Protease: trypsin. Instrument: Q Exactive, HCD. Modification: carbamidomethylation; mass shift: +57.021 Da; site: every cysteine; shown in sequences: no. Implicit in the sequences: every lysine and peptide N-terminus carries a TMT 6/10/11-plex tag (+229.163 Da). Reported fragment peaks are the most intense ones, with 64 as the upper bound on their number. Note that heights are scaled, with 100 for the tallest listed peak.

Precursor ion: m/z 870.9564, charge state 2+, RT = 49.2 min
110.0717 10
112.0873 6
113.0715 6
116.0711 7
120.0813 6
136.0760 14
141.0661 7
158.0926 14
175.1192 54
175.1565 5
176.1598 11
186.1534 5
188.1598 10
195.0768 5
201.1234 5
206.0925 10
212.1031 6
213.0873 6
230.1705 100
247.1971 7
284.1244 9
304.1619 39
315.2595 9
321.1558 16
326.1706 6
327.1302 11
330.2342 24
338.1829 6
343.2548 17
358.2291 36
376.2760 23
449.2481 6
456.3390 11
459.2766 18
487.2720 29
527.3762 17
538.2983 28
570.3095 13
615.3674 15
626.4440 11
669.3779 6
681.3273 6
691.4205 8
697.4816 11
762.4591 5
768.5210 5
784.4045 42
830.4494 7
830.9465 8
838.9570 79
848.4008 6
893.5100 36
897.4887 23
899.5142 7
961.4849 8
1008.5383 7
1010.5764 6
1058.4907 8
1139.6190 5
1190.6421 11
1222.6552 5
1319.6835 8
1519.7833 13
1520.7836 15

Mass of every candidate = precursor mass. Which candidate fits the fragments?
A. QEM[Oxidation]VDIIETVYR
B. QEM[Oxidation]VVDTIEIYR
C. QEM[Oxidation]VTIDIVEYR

Answer: A, QEM[Oxidation]VDIIETVYR. b and y ions matched in the spectrum: 9 for A, 5 for B and 5 for C.

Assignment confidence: 0.99
Annotated peaks: y1 +R at 175.1192, y2 +Y at 338.1829, y4 +TV at 538.2983, y7 +IIE at 893.5100, y8 +D at 1008.5383, b1 +Q at 358.2291, b2 +E at 487.2720, b5 +M[Oxidation]VD at 848.4008, b6 +I at 961.4849, y1-NH3 at 158.0926, y2-NH3 at 321.1558, y10-CH4SO at 1190.6421, y11-CH4SO at 1319.6835, b3-CH4SO at 570.3095, b4-CH4SO at 669.3779, b5-CH4SO at 784.4045, b6-CH4SO at 897.4887, b7-CH4SO at 1010.5764, b8-CH4SO at 1139.6190, a1 at 330.2342, a2 at 459.2766, parent-CH4SO²⁺ at 838.9570, Imm-R-NH3 at 112.0873, Imm-Y at 136.0760, intact tag at 230.1705